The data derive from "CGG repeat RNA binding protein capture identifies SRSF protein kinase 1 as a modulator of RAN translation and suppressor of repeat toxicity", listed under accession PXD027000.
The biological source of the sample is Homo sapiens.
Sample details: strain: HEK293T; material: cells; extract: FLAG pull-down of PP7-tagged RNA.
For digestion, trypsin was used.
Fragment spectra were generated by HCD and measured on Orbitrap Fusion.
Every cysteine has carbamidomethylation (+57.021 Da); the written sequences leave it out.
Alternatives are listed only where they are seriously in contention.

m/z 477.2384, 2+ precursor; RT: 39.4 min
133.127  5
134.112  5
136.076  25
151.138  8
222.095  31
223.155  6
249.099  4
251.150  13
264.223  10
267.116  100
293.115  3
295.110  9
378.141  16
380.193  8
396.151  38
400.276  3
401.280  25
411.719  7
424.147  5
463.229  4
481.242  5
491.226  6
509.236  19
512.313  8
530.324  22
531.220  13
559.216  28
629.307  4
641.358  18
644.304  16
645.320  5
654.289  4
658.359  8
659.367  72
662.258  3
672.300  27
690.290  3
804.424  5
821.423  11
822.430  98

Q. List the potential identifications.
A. MYEEHLK(+4) (99%)

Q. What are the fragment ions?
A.
133.127,y(1)-H2O
134.112,y(1)-NH3
136.076,Imm-Y
151.138,y(1)
223.155,internal HL-CO
251.150,internal HL
264.223,y(2)
267.116,a(2)
293.115,internal YE
295.110,b(2)
378.141,internal EEH-H2O
380.193,internal EHL
396.151,internal EEH
401.280,y(3)
411.719,y(6) 2+
509.236,internal EEHL
512.313,y(4)-H2O
530.324,y(4)
559.216,internal YEEH
641.358,y(5)-H2O
659.367,y(5)
804.424,y(6)-H2O
822.430,y(6)